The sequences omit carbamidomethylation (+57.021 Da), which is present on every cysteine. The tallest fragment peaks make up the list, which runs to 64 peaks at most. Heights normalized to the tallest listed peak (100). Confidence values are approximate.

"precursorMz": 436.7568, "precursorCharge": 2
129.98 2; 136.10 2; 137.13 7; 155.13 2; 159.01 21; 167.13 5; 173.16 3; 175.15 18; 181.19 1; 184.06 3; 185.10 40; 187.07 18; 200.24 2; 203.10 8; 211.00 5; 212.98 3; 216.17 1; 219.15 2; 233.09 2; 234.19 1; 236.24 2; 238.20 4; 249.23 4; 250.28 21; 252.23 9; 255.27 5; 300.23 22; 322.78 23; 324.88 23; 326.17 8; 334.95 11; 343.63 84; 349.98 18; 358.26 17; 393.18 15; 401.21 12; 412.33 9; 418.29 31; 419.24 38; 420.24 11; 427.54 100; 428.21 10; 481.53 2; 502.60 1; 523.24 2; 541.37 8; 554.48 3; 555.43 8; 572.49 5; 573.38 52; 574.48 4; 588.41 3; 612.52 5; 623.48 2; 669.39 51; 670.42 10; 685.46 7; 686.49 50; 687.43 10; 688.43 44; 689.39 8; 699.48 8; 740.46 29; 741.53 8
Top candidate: SVLK[Label:13C(6)15N(2)]HDR[Label:13C(6)15N(4)] (near certain, 99%)
Formula: C24[13C]12H63N7[15N]6O11
Explained intensity: 64%
Protein match: 65 kDa membrane protein (NWMN_1872, A6QIG2)
Precursor neutral mass: 871.499 Da
Stretches of unproven order: K4-D6
Interpreted peaks:
- 159.01: a2
- 167.13: y1-H2O
- 185.10: y1
- 187.07: b2
- 300.23: y2 or b3
- 343.63: y5^2
- 393.18: y6^2
- 418.29: b4-H2O
- 419.24: y3-H2O or b4-NH3
- 427.54: prec-H2O^2
- 555.43: b5-H2O
- 573.38: y4
- 574.48: y4+i
- 669.39: y5-NH3
- 686.49: y5
- 687.43: y5+i
- 688.43: b6
- 689.39: b6+i

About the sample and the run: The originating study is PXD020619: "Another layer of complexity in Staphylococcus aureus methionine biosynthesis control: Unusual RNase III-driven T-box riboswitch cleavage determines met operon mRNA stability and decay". The sample derives from Staphylococcus aureus subsp. aureus str. Newman. The sample: strain: Newman; material: cells; medium: chemically defined medium without methionine; treatment: methionine addition after methionine deprivation; dose: 10 mM methionine. Enzyme: trypsin. MS2 resolution: low (0.5 m/z tolerance).